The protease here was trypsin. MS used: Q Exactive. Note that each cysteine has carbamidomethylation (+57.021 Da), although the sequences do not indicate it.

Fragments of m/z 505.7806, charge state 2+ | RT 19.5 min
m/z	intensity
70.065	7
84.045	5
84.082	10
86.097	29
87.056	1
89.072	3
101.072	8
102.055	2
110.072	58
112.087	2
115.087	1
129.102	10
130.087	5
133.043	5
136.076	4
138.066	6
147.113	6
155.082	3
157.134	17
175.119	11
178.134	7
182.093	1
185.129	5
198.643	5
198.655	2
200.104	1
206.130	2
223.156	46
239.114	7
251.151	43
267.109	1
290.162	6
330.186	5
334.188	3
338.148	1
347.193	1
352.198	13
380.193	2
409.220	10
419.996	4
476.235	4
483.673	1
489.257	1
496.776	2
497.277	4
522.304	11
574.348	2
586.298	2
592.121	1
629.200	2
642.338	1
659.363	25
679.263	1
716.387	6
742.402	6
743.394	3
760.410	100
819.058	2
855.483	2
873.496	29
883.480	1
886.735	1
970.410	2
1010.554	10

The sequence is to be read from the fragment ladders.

The 2+ precursor ion, m/z 505.7806, has neutral mass 1009.547 Da.

y ladder, starting at 19.018 for water plus a proton, read from the C-terminus:
y1 175.119: +156.101 = R
y3 409.220: +234.101 = tentatively A + Y, or F + S, or H + P, order unknown
y4 522.304: +113.084 = L/I
y5 659.363: +137.059 = H
y6 760.410: +101.047 = T
y7 873.496: +113.086 = L/I
Last y ion to whole peptide (MH+): 137.06 = H

b series | from N-terminus | start H+ (1.007):
b2 251.151: +250.144 = tentatively H + L/I, order unknown
b3 352.198: +101.047 = T
b4 489.257: +137.059 = H

Combined: HLTHL(234.101 Da)R. These steps give only the mass of each gap. Any L could be I.

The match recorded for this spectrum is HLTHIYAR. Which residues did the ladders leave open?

234.101: YA, 234.100 by calculation
The peptide's calculated mass is 1009.546 Da.

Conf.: confident
Ion assignments:
760.41  y6
110.07  Imm-H
223.16  a2
251.15  b2
86.10  Imm-L/I
873.50  y7
659.36  y5
352.20  b3
175.12  y1
522.30  y4
409.22  y3
1010.55  precursor
239.11  int(TH)
742.40  y6-H2O
330.19  y5(2+)
136.08  Imm-Y
334.19  b3-H2O
496.78  precursor-H2O(2+)
855.48  y7-H2O
112.09  Imm-R-NH3
489.26  b4
642.34  y5-NH3